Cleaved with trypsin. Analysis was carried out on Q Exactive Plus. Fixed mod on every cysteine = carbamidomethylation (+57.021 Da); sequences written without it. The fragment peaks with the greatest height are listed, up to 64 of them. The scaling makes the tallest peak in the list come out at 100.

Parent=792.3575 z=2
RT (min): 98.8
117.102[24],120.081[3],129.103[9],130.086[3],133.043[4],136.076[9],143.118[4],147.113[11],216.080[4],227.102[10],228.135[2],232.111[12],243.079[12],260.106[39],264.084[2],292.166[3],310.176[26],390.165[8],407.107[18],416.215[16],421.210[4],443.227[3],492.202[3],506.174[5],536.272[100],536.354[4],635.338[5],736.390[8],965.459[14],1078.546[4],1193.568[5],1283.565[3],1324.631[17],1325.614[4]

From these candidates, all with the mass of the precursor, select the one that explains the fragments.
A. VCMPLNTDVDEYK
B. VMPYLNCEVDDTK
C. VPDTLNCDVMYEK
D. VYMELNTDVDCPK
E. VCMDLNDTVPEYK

The answer is VCMDLNDTVPEYK, option E.

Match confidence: confident
Matched peaks:
147.11 → y1
310.18 → y2
536.27 → y4
635.34 → y5
736.39 → y6
965.46 → y8
1078.55 → y9
1193.57 → y10
260.11 → b2
506.17 → b4
129.10 → y1-H2O
130.09 → y1-NH3
292.17 → y2-H2O
421.21 → y3-H2O
232.11 → a2
227.10 → internal PE
228.14 → internal LN
390.17 → internal PEY
407.11 → internal CMD
133.04 → immonium C(cam)
136.08 → immonium Y